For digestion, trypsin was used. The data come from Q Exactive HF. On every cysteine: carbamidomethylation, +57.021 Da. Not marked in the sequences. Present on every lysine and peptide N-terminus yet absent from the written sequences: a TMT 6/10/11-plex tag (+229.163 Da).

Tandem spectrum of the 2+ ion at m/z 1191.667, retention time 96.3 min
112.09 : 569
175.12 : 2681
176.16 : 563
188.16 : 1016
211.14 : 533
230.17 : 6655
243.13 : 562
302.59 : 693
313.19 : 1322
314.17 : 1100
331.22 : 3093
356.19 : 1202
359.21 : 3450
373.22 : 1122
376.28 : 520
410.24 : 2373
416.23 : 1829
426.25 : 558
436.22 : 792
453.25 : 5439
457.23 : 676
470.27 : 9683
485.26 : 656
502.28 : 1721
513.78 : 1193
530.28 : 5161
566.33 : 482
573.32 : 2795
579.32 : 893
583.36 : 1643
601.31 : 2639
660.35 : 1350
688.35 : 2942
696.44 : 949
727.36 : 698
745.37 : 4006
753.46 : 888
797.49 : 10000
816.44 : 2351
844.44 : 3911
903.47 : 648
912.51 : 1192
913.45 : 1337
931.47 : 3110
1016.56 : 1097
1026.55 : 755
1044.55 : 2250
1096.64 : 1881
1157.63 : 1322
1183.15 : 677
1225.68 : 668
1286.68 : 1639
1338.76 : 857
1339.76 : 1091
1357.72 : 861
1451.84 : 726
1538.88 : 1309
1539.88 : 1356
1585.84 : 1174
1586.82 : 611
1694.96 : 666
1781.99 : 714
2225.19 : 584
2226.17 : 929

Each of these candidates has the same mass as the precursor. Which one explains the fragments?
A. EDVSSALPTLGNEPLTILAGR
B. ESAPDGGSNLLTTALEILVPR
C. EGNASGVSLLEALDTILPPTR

Chosen: C (EGNASGVSLLEALDTILPPTR).

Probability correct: 0.99
Labelled peaks: 175.12 y1, 373.22 y3, 470.27 y4, 583.36 y5, 696.44 y6, 797.49 y7, 912.51 y8, 1096.64 y10, 1225.68 y11, 1338.76 y12, 1451.84 y13, 1538.88 y14, 1694.96 y16, 1781.99 y17, 359.21 b1, 416.23 b2, 530.28 b3, 601.31 b4, 688.35 b5, 745.37 b6, 844.44 b7, 931.47 b8, 1044.55 b9, 1157.63 b10, 1286.68 b11, 1357.72 b12, 1585.84 b14, 356.19 y3-NH3, 453.25 y4-NH3, 566.33 y5-NH3, 727.36 b6-H2O, 1026.55 b9-H2O, 331.22 a1, 502.28 a3, 573.32 a4, 660.35 a5, 816.44 a7, 903.47 a8, 1016.56 a9, 1183.15 precursor-NH3²⁺, 211.14 internal-LP, 243.13 internal-LE, 314.17 internal-LEA, 112.09 imm R-NH3, 230.17 intact tag, 1339.76 y12 iso1, 1539.88 y14 iso1